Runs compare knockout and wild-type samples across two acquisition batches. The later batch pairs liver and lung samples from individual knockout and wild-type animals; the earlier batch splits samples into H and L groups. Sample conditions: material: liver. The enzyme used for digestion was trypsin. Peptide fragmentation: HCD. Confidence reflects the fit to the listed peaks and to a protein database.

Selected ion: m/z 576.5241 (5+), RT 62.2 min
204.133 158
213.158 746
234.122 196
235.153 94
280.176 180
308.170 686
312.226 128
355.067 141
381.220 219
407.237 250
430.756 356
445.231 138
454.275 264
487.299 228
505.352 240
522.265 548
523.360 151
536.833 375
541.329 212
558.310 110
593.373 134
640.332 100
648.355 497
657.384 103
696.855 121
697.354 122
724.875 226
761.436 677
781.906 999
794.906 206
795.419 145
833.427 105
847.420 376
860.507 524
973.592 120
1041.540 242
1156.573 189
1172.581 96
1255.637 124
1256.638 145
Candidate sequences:
* (cam)-LHVDPENFRLLGNMIVIVLGHHLGK - 75%
Annotated peaks: {"781.906": "b13 2+", "213.158": "int. IV", "308.170": "b2", "761.436": "y7", "522.265": "b4", "860.507": "y8", "648.355": "y6", "847.420": "b14 2+", "536.833": "y10 2+", "430.756": "y8 2+", "454.275": "y4", "407.237": "b3", "487.299": "y9 2+", "724.875": "b12 2+", "381.220": "y7 2+", "280.176": "a2", "204.133": "y2", "445.231": "int. LGHH", "593.373": "y11 2+", "312.226": "int. VIV", "973.592": "y9"}